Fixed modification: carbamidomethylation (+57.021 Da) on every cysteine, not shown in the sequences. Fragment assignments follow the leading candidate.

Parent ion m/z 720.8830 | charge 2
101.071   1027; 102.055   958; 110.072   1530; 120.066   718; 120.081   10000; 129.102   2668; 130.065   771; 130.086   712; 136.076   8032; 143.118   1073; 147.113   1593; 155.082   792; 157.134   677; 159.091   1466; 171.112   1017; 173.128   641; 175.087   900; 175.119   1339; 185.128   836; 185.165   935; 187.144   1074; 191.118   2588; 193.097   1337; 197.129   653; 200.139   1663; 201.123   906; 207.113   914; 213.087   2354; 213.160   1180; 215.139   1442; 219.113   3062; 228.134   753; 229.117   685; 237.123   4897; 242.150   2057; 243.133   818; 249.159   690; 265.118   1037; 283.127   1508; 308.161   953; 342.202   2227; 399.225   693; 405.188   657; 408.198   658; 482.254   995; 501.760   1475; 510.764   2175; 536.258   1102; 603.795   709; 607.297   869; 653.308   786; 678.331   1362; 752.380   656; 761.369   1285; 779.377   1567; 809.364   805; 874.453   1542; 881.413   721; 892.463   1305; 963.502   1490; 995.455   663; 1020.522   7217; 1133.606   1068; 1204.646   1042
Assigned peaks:
mz,ion
237.123,y2
308.161,y3
408.198,b4
536.258,b5
607.297,b6
678.331,b7
779.377,b8
892.463,b9
963.502,b10
482.254,b10 2+
1020.522,b11
510.764,b11 2+
1133.606,b12
1204.646,b13
219.113,y2-H2O
761.369,b8-H2O
874.453,b9-H2O
501.760,b11-H2O 2+
143.118,internal GI-CO
157.134,internal IA-CO
171.112,internal GI
185.128,internal IA
187.144,internal TI-CO
197.129,internal TI-H2O
215.139,internal TI
242.150,internal IAG
101.071,imm Q
110.072,imm H
120.081,imm F
Hits:
- GNVHQAATIAGIAFA, 99%
Matched intensity: 55%
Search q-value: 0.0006
Precursor neutral mass: 1439.751 Da

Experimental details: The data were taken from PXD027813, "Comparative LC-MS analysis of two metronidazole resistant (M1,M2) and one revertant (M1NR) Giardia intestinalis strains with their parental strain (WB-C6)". Sample origin: Giardia lamblia ATCC 50803. Protein digestion was performed with trypsin. Setup: Q Exactive Plus, HCD.